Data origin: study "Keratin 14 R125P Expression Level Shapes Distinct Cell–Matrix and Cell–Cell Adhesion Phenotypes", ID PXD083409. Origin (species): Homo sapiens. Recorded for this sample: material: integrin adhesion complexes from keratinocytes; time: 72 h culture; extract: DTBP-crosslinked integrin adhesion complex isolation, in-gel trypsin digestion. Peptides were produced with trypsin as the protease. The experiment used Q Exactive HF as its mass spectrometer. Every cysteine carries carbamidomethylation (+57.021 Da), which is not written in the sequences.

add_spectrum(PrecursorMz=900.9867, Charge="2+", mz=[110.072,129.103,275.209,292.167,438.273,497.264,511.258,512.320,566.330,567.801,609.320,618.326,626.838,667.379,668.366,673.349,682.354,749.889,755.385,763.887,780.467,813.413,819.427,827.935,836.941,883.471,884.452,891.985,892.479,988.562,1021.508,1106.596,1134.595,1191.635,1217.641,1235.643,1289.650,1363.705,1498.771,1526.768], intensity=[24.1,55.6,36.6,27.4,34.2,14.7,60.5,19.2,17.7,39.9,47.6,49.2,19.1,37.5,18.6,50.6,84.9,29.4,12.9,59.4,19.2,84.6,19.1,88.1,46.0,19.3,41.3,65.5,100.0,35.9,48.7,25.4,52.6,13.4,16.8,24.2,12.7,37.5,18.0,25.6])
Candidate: RLLEGEDAHLTQYKK (confident)
PTMs: none
Molecular formula: C79H129N23O25
Monoisotopic mass: 1799.9530 Da
Precursor error: +3.2 ppm
Intensity explained: 89%
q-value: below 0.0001
Precursor neutral mass: 1799.959 Da
Ion assignments: 275.209 = y2, 438.273 = y3, 566.330 = y4, 667.379 = y5, 780.467 = y6, 988.562 = y8, 1289.650 = y11, 512.320 = b4, 813.413 = b7, 884.452 = b8, 1021.508 = b9, 511.258 = b9²⁺, 1134.595 = b10, 567.801 = b10²⁺, 1235.643 = b11, 618.326 = b11²⁺, 1363.705 = b12, 682.354 = b12²⁺, 1526.768 = b13, 763.887 = b13²⁺, 827.935 = b14²⁺, 129.103 = y1-H2O, 1217.641 = b11-H2O, 609.320 = b11-H2O²⁺, 673.349 = b12-H2O²⁺, 819.427 = b14-NH3²⁺, 1106.596 = a10, 1498.771 = a13, 891.985 = prec-H2O²⁺, 892.479 = prec-NH3²⁺, 292.167 = internal-YK, 110.072 = Imm-H